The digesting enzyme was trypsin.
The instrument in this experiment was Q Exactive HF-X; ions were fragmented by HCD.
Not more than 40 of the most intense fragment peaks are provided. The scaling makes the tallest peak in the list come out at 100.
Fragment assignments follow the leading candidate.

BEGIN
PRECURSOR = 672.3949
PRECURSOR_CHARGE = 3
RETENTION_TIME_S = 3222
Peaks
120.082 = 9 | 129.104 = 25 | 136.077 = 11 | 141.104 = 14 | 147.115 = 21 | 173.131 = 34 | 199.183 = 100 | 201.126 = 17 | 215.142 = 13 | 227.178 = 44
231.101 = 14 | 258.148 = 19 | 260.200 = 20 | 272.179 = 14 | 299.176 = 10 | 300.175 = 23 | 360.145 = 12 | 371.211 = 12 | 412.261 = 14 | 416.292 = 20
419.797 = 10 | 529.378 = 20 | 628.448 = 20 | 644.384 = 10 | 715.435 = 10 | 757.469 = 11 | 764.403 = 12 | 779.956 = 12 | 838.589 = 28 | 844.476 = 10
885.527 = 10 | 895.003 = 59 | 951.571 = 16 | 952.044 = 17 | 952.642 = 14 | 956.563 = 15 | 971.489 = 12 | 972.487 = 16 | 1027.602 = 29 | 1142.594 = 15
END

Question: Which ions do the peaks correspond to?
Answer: 147.115 [y1 +K] | 260.200 [y2 +L] | 416.292 [y4 +GV] | 529.378 [y5 +I] | 628.448 [y6 +V] | 838.589 [y8 +PL] | 419.797 [y8^2] | 715.435 [y13^2] | 779.956 [y14^2 +E] | 844.476 [y15^2 +E] | 895.003 [y16^2 +T] | 227.178 [b2 +IL] | 129.104 [y1-H2O] | 199.183 [a2] | 215.142 [LT internal] | 231.101 [TE internal] | 360.145 [TEE internal] | 136.077 [Y immonium]

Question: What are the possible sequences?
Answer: {"ILTEEYEGKNPLVIGVLK": "confident"}

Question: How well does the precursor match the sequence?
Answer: The error is +13.8 ppm relative to the theoretical m/z of 672.3856.

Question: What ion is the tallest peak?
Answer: m/z 199.183 is a2: the first 2 residues (IL), charge 1+, minus CO.

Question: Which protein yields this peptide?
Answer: Hypoxanthine phosphoribosyltransferase (hpt, A0AAW9K293, Carnobacterium maltaromaticum), residues 26 to 43.